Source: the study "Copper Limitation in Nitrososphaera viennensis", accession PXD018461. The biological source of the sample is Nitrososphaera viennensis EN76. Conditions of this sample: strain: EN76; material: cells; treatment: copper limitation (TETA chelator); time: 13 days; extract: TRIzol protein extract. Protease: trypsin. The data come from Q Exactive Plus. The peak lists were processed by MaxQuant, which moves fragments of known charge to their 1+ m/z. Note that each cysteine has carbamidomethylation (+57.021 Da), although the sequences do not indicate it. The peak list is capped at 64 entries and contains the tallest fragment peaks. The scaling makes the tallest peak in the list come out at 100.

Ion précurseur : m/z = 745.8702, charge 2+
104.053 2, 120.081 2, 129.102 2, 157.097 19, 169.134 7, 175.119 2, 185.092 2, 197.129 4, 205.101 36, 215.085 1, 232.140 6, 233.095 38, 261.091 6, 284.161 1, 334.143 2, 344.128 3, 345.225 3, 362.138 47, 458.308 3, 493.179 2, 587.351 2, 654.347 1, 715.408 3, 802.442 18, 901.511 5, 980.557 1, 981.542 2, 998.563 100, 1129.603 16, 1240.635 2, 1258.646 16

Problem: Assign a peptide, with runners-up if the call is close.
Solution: TMEMPVSQELLGR (confidence 99%)

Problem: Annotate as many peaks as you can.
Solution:
- imm M, 104.053
- int PV-CO, 169.134
- y1, 175.119
- int PV, 197.129
- a2, 205.101
- b2-H2O, 215.085
- y2, 232.140
- b2, 233.095
- int ME, 261.091
- int PVS, 284.161
- a3, 334.143
- b3-H2O, 344.128
- y3, 345.225
- b3, 362.138
- y4, 458.308
- b4, 493.179
- y5, 587.351
- int PVSQEL, 654.347
- y6, 715.408
- y7, 802.442
- y8, 901.511
- y9-H2O, 980.557
- y9-NH3, 981.542
- y9, 998.563
- y10, 1129.603
- y11-H2O, 1240.635
- y11, 1258.646

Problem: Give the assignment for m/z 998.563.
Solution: m/z 998.563 represents y9, namely the last 9 residues (PVSQELLGR), charge 1+.

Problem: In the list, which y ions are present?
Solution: y1, y2, y3, y4, y5, y6, y7, y8, y9, y10 and y11.

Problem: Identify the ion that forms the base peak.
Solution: The identity of the m/z 998.563 peak is y9: the last 9 residues (PVSQELLGR), charge 1+.